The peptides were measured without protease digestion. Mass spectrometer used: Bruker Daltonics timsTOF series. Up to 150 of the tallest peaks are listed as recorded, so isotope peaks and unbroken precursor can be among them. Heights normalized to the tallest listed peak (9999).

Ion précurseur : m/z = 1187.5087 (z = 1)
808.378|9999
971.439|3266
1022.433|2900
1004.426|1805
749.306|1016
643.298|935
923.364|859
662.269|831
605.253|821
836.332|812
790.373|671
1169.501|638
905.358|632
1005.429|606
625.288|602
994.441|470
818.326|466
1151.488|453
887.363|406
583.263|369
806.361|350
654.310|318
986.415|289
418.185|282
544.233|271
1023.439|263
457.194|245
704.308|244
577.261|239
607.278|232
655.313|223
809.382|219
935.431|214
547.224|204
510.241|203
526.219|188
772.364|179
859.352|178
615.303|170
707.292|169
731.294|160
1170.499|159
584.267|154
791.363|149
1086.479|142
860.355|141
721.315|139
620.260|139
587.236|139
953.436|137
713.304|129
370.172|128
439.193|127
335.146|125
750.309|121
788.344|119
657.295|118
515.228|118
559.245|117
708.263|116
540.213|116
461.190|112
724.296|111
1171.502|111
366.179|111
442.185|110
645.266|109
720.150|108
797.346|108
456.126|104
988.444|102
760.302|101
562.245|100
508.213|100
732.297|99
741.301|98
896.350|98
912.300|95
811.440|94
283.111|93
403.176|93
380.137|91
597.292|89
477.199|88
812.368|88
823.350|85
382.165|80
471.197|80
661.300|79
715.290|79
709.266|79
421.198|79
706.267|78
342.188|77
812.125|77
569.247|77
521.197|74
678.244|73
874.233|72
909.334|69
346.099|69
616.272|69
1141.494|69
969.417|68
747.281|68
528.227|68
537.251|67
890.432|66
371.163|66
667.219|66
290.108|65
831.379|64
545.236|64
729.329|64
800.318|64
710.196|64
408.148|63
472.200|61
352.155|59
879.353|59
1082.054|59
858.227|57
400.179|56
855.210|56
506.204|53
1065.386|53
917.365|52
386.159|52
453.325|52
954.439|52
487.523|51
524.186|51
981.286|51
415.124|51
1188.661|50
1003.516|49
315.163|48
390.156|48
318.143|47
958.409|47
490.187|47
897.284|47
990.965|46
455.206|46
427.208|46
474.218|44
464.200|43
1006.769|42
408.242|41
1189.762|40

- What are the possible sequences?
  SEYPGAGSSSVF - secure

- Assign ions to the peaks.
  808.38 y9; 971.44 y10; 1022.43 b11; 1004.43 b11-H2O; 749.31 b8; 923.36 b10; 662.27 b7; 605.25 b6; 836.33 b9; 790.37 y9-H2O; 1169.50 parent-H2O; 905.36 b10-H2O; 1005.43 b11-H2O isotope; 994.44 a11; 818.33 b9-H2O; 583.26 y6; 654.31 y7; 1023.44 b11 isotope; 457.19 internal-PGAGSS; 577.26 a6; 655.31 y7 isotope; 809.38 y9 isotope; 731.29 b8-H2O; 1170.50 parent-H2O isotope; 584.27 y6 isotope; 791.36 y9-H2O isotope; 721.32 a8; 587.24 b6-H2O; 953.44 y10-H2O; 370.17 internal-PGAGS; 750.31 b8 isotope; 1171.50 parent-H2O 2nd isotope; 732.30 b8-H2O isotope; 380.14 b3; 477.20 b4; 421.20 y4-H2O; 352.16 a3; 954.44 y10-H2O isotope; 390.16 internal-EYP; 318.14 internal-YPG

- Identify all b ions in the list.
  b3, b4, b6, b7, b8, b9, b10 and b11.

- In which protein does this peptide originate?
  Phospholipase A and acyltransferase 4 (PLAAT4, Q9UL19), residues 40 to 51.